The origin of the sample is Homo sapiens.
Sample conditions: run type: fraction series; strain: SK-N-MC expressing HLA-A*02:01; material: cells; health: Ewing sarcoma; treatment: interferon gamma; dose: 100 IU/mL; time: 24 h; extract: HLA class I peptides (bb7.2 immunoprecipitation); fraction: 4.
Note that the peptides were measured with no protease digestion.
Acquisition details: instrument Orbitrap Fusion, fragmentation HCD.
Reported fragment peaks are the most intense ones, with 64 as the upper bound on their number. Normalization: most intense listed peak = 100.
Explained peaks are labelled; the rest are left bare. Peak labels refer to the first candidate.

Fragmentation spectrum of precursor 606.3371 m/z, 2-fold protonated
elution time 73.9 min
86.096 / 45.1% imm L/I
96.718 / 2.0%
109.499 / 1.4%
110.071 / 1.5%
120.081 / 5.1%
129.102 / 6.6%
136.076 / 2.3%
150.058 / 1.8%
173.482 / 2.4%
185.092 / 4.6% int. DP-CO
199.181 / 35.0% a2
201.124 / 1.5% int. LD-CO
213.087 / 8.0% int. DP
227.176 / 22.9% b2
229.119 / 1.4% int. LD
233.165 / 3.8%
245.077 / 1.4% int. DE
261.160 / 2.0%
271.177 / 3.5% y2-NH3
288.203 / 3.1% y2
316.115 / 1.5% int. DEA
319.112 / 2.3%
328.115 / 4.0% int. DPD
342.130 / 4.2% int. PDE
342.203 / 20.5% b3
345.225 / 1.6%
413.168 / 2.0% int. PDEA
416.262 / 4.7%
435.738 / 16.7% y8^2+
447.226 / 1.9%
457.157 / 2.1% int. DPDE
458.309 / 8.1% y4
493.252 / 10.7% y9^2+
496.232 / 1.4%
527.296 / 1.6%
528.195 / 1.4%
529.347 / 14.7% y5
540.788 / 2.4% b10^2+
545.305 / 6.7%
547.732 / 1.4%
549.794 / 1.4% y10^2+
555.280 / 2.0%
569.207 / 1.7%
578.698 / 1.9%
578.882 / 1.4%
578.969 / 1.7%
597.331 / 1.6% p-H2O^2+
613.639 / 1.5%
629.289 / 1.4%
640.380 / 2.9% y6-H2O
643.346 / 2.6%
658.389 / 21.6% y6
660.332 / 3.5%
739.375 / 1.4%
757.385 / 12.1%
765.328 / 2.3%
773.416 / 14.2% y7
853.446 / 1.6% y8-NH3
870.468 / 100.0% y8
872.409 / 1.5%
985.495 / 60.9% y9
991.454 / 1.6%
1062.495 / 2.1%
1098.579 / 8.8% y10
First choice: ILDPDEAGLRL (0.99)
Molecular formula: C53H90N14O18 | Theoretical neutral mass: 1210.6558 Da | Error: +3.2 ppm | Share of listed intensity explained: 82% | Bonds covered: 9 of 10 | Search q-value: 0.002 | Protein: Peroxisomal targeting signal 2 receptor (PEX7, O00628)